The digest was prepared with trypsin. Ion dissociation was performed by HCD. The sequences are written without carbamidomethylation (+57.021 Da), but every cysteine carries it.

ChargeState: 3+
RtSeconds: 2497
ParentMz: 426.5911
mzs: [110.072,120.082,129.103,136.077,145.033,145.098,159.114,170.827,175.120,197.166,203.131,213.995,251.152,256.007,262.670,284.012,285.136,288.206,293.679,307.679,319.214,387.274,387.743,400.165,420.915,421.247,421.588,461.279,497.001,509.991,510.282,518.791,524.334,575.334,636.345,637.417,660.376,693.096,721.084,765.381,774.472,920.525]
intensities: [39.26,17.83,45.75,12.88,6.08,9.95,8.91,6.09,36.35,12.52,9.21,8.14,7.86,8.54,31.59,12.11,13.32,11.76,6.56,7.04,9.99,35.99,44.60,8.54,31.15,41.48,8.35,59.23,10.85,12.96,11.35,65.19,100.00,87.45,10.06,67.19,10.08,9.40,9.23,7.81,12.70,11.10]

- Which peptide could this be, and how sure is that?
  KIDFHLHVLR, firm

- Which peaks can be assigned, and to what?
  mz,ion
175.120,y(1)
288.206,y(2)
387.274,y(3)
524.334,y(4)
262.670,y(4)++
637.417,y(5)
319.214,y(5)++
774.472,y(6)
387.743,y(6)++
461.279,y(7)++
518.791,y(8)++
575.334,y(9)++
510.282,y(8)-NH3++
420.915,p-NH3+++
251.152,internal HL
285.136,internal FH
400.165,internal DFH
110.072,immonium H
120.082,immonium F
421.247,p-NH3+++ iso1